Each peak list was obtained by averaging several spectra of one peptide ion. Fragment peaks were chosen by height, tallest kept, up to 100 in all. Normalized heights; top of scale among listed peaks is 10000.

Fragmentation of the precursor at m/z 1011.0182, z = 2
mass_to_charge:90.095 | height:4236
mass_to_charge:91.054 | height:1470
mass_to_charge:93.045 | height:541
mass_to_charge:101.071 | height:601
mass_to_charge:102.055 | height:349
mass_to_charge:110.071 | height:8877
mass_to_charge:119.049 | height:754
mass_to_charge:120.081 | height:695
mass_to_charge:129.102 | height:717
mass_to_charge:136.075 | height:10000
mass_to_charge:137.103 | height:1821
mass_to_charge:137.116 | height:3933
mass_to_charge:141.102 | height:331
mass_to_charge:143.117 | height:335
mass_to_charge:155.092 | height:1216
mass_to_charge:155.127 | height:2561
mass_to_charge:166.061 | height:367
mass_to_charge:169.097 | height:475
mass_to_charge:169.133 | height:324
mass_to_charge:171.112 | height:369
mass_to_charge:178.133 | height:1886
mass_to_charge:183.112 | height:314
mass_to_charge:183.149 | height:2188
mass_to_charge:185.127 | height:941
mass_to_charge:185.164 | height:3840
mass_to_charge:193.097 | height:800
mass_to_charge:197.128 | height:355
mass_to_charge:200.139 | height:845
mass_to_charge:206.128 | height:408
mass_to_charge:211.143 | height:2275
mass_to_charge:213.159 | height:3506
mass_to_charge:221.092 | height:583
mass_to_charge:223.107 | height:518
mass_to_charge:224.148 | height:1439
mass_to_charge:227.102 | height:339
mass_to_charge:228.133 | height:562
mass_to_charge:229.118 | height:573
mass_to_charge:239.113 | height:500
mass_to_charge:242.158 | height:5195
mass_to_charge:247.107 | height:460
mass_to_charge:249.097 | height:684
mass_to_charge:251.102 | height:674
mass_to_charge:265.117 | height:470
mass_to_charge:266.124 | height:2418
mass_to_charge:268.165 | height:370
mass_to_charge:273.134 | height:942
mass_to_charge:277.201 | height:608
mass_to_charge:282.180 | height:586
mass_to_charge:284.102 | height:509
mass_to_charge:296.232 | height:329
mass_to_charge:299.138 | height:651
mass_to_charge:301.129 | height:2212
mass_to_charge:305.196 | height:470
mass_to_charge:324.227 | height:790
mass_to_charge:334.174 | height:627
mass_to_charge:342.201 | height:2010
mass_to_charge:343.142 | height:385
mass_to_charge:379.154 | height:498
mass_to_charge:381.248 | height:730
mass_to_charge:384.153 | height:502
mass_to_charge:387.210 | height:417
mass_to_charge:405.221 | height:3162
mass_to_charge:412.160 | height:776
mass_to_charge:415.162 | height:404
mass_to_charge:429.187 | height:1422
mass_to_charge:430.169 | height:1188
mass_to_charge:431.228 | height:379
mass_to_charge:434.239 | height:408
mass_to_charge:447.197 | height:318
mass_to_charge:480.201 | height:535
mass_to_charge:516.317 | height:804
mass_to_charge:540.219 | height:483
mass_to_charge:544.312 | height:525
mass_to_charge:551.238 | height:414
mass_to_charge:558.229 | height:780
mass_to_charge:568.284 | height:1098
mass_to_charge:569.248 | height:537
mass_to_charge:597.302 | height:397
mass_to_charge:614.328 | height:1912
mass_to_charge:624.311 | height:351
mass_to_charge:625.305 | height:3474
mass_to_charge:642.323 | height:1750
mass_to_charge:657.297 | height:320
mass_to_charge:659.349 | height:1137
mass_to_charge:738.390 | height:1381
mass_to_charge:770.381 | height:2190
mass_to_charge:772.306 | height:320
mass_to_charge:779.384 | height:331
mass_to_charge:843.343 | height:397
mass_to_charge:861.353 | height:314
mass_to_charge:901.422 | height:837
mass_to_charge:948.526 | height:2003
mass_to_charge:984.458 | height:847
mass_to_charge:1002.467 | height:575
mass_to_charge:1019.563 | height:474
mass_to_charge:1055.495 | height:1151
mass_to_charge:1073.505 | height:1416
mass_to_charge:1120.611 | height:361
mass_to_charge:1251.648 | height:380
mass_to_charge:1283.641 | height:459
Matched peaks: 155.127 = y1, 242.158 = y2, 405.221 = y3, 568.284 = y4, 625.305 = y5, 738.390 = y6, 948.526 = y8, 1019.563 = y9, 1120.611 = y10, 1251.648 = y11, 213.159 = b2, 342.201 = b3, 642.323 = b5, 770.381 = b6, 901.422 = b7, 1002.467 = b8, 1073.505 = b9, 1283.641 = b11, 137.116 = y1-H2O, 224.148 = y2-H2O, 387.210 = y3-H2O, 624.311 = b5-H2O, 984.458 = b8-H2O, 1055.495 = b9-H2O, 185.164 = a2, 614.328 = a5, 141.102 = int AP-CO, 143.117 = int IG-CO, 169.097 = int AP, 171.112 = int IG, 183.149 = int PL-CO, 193.097 = int GY-CO, 211.143 = int PL, 221.092 = int GY, 223.107 = int YS-CO, 229.118 = int VE, 251.102 = int YS, 266.124 = int HQ, 273.134 = int YH-CO, 282.180 = int APL, 301.129 = int YH, 324.227 = int PLI, 334.174 = int IGY, 381.248 = int PLIG, 384.153 = int GYY, 412.160 = int EYH-H2O, 429.187 = int YHQ, 430.169 = int EYH, 544.312 = int PLIGY, 558.229 = int EYHQ, 101.071 = immonium Q, 102.055 = immonium E, 110.071 = immonium H, 136.075 = immonium Y
Match: LVEYHQMTAPLIGYYSK[+8.0142] 0.99
Calculated mass: 2020.0219 Da
Backbone bonds with an ion: 13 of 16

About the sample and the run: The sample was taken from Escherichia coli. Fragmentation technique: HCD.